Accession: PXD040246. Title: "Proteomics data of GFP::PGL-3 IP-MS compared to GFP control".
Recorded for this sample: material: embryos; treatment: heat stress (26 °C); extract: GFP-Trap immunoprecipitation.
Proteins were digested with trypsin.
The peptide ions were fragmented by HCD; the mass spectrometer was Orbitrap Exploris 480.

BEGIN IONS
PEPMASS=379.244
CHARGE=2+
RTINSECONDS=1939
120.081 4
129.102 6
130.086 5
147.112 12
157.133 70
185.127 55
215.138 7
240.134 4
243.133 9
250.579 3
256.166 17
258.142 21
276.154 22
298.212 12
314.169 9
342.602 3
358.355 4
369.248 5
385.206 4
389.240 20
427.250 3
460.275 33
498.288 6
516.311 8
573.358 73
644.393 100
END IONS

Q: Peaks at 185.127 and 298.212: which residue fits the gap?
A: A difference of 113.085 is observed; it matches leucine or isoleucine (L/I), residue mass 113.084.

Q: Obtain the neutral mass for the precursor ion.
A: Multiplying (m/z − 1.00728) by 2 gives a neutral mass of 756.473 Da.

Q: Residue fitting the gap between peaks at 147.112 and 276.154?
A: With a residue mass of 129.043, glutamate (E) matches the gap of 129.042.

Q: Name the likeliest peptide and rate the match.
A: IALALEK
Match probability: 99%

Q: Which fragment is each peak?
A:
| m/z | ion |
|---|---|
| 129.102 | y1-H2O |
| 130.086 | y1-NH3 |
| 147.112 | y1 |
| 157.133 | a2 |
| 185.127 | b2 |
| 215.138 | int. LE-CO |
| 243.133 | int. LE |
| 256.166 | int. ALA |
| 258.142 | y2-H2O |
| 276.154 | y2 |
| 298.212 | b3 |
| 314.169 | int. ALE |
| 369.248 | b4 |
| 389.240 | y3 |
| 427.250 | int. LALE |
| 460.275 | y4 |
| 573.358 | y5 |
| 644.393 | y6 |

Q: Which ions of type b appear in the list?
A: b2, b3 and b4.

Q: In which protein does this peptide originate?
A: Stomatin-like protein stl-1 (stl-1, H2FLJ1), residues 261 to 267.

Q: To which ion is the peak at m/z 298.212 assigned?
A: The signal at m/z 298.212 corresponds to b3, namely the first 3 residues (IAL), charge 1+.